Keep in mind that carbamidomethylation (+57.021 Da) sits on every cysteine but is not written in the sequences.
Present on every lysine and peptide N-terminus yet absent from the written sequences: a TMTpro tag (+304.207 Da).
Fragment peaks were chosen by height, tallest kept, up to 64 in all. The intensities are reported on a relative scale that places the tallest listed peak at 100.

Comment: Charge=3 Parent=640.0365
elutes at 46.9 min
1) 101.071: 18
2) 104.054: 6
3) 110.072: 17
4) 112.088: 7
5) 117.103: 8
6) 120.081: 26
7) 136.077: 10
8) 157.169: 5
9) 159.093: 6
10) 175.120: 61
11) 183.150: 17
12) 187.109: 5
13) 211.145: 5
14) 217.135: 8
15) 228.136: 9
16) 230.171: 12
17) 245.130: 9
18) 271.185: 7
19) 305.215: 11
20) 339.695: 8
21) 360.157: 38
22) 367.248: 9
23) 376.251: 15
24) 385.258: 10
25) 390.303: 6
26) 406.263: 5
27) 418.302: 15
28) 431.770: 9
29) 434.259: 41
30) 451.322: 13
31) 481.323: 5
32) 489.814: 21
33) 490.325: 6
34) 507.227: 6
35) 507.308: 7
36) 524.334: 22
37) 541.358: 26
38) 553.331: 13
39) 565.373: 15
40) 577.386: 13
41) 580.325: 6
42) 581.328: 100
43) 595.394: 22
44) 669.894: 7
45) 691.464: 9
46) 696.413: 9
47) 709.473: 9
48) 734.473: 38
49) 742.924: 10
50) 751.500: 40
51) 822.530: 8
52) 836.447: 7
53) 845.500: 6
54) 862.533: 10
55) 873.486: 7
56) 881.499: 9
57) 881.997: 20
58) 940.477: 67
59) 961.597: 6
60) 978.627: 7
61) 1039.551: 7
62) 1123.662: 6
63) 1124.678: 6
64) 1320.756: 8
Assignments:
y1 175.120
y4 541.358
y4 2+ 271.185
y6 751.500
y6 2+ 376.251
y8 978.627
y8 2+ 489.814
y12 2+ 742.924
b1 434.259
b2 581.328
b5 940.477
b6 1039.551
y4-NH3 524.334
y6-NH3 734.473
y7-NH3 862.533
y7-NH3 2+ 431.770
y8-NH3 961.597
y11-NH3 1320.756
a1 406.263
a2 553.331
int. PI-CO 183.150
int. PI 211.145
int. FP-CO 217.135
int. VQ 228.136
int. FP 245.130
int. PFD 360.157
int. PLR 367.248
int. FPFD 507.227
int. PIPLR 577.386
imm(Q) 101.071
imm(R-NH3) 112.088
imm(F) 120.081
cleaved tag 305.215
ID: EFPFDVQPIPLRR - 0.99
Intensity explained: 71%
Bond coverage: 7 of 12
Species: Mus musculus
Measured neutral mass: 1917.088 Da
Order not shown by the fragments: P3-D5, P8-I9, P10-R12

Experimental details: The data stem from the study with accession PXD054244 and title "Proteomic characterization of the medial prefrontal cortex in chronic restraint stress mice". This sample is of Mus musculus origin. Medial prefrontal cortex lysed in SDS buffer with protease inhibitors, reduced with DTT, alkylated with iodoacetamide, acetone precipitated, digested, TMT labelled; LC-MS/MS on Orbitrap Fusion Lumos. Sample details: material: medial prefrontal cortex. Proteolysis was carried out with trypsin. The spectra were recorded on Orbitrap Fusion Lumos.